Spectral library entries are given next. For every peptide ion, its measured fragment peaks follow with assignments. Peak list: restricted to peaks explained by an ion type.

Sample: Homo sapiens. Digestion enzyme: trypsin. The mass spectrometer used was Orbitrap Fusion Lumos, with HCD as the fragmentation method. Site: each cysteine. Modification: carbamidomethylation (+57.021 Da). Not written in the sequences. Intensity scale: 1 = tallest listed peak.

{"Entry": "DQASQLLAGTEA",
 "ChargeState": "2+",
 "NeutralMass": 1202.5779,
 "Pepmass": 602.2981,
 "mzs": [129.0663, 131.0819, 141.0664, 159.0769, 201.0879, 203.1035, 212.1040, 213.0882, 216.0989, 219.0985, 226.0835, 227.0673, 230.1148, 231.0988, 242.1511, 244.0941, 287.1375, 302.1362, 315.1321, 320.1472, 329.1843, 359.1587, 400.2225, 402.1651, 415.1972, 430.1958, 448.2078, 512.2155, 530.2246, 543.2827, 625.2993, 643.3115, 738.3813, 756.3947, 827.4326, 884.4525],
 "intensities": [0.089, 0.085, 0.173, 0.130, 1.000, 0.084, 0.231, 0.127, 0.349, 0.175, 0.104, 0.150, 0.095, 0.173, 0.125, 0.721, 0.126, 0.100, 0.340, 0.099, 0.193, 0.296, 0.183, 0.089, 0.162, 0.194, 0.120, 0.130, 0.123, 0.090, 0.119, 0.477, 0.104, 0.225, 0.097, 0.121],
 "ann": ["AG internal", "AS-CO internal", "AS-H2O internal", "AS internal", "y2-H2O", "TE-CO internal", "AGT-H2O internal", "TE-H2O internal", "a2", "y2", "b2-H2O", "b2-NH3", "AGT internal", "TE internal", "QL internal", "b2", "a3", "y3-H2O", "b3", "y3", "SQL internal", "y4-H2O", "ASQL internal", "b4", "QASQ internal", "y5-H2O", "y5", "b5-H2O", "b5", "y6-H2O", "b6-H2O", "b6", "b7-H2O", "b7", "b8", "b9"]}
Assignment confidence: high, 99%

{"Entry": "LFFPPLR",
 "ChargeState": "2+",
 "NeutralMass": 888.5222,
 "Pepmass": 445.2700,
 "mzs": [120.0813, 175.1196, 217.1348, 233.1658, 241.6591, 245.1296, 261.1610, 288.2043, 368.2321, 385.2578, 464.2990, 465.2847, 482.3103, 612.3520, 629.3786, 776.4461],
 "intensities": [0.871, 0.207, 0.088, 0.780, 0.261, 0.051, 0.340, 0.042, 0.065, 0.309, 0.036, 0.117, 1.000, 0.052, 0.876, 0.179],
 "ann": ["imm F", "y1", "FP-CO internal", "a2", "y4++", "FP internal", "b2", "y2", "y3-NH3", "y3", "y4-H2O", "y4-NH3", "y4", "y5-NH3", "y5", "y6"]}
Assignment confidence: high, 99%